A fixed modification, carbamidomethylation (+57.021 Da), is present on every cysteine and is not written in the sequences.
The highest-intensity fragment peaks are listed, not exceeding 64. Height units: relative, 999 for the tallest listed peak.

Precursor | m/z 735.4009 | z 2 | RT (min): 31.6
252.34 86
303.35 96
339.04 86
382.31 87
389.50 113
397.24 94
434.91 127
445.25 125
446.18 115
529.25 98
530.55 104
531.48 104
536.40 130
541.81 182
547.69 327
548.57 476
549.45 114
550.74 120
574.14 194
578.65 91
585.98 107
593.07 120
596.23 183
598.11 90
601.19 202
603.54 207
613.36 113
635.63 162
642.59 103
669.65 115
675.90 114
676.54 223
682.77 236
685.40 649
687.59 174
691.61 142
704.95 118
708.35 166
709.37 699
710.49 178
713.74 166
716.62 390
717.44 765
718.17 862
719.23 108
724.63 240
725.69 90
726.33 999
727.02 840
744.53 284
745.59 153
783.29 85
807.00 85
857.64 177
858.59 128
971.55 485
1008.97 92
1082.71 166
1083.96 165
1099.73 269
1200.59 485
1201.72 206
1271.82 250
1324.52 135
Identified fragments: [(303.35, "y3"), (445.25, "y5"), (574.14, "y6"), (687.59, "y7"), (744.53, "y8"), (857.64, "y9"), (971.55, "y10"), (1099.73, "y11"), (1200.59, "y12"), (1271.82, "y13"), (613.36, "b6"), (783.29, "b8"), (1082.71, "y11-NH3"), (596.23, "b6-NH3"), (708.35, "b7-H2O"), (709.37, "b7-NH3"), (710.49, "b7-NH3 isotope"), (745.59, "y8 isotope"), (1201.72, "y12 isotope")]
Assignment: TPATQNIGLEAAGVK
Chance of being right: 0.99
Not ruled out: none found
PTMs: none
Elemental formula: C63H108N18O22
Calculated monoisotopic mass: 1468.7886 Da
Precursor mass error: -0.9 ppm
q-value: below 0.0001
Residues the ladder does not order: T1-P2, G13-K15

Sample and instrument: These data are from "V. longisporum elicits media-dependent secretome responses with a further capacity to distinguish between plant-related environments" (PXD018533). The sample material stems from Verticillium longisporum. Sample details: strain: Vl43; material: culture supernatant (exoproteome); medium: simulated xylem medium; time: 4 days in test medium after 4 days pre-culture. The peptides come from proteins digested with trypsin. Instrument used: LTQ Orbitrap Velos. Fragmentation used: CID. Expect fragment mass errors of up to 0.5 m/z.